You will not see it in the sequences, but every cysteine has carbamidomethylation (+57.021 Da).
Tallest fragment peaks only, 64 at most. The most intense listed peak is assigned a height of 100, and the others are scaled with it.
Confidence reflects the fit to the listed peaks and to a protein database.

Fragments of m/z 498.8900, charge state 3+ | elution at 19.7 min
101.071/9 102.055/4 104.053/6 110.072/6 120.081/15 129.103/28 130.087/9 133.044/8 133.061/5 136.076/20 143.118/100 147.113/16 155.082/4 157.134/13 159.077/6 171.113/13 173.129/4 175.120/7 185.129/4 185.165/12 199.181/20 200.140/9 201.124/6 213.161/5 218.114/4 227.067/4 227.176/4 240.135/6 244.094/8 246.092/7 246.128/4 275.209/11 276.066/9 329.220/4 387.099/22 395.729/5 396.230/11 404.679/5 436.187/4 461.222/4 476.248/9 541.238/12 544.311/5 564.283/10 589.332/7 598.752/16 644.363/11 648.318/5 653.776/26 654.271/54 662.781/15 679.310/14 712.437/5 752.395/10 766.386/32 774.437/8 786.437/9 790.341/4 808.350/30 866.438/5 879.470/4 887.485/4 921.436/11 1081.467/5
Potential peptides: {"GLQDCLEDCEKK": "secure"}
PTMs: only the fixed ones; Formula: C59H99N17O24S2; Theoretical neutral mass: 1493.6490 Da; Intensity explained: 56%; Bonds covered: 9 of 11; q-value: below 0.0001; Neutral mass: 1493.648 Da
Fragment assignments: {"101.071": "Q immonium", "102.055": "E immonium", "129.103": "y1-H2O", "130.087": "y1-NH3", "133.044": "C(cam) immonium", "143.118": "a2", "147.113": "y1", "171.113": "b2", "244.094": "int(QD)", "275.209": "y2", "276.066": "int(DC)", "404.679": "y6^2+", "461.222": "y7^2+", "541.238": "y8^2+", "564.283": "y4", "598.752": "y9^2+", "653.776": "y10-H2O^2+", "654.271": "y10-NH3^2+", "662.781": "y10^2+", "679.310": "y5", "790.341": "y6-H2O", "808.350": "y6", "921.436": "y7", "1081.467": "y8"}

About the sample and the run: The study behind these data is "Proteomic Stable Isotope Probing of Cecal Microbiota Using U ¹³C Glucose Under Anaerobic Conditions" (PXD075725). Sample details: organism: mouse cecal microbiota; treatment: 100% U-13C glucose labelling; medium: deoxygenated M9 medium with 0.3 g/L sodium thioglycolate; setting: anaerobic incubation. enzyme=trypsin. The spectra come from Orbitrap Fusion Lumos, and fragmentation was by HCD.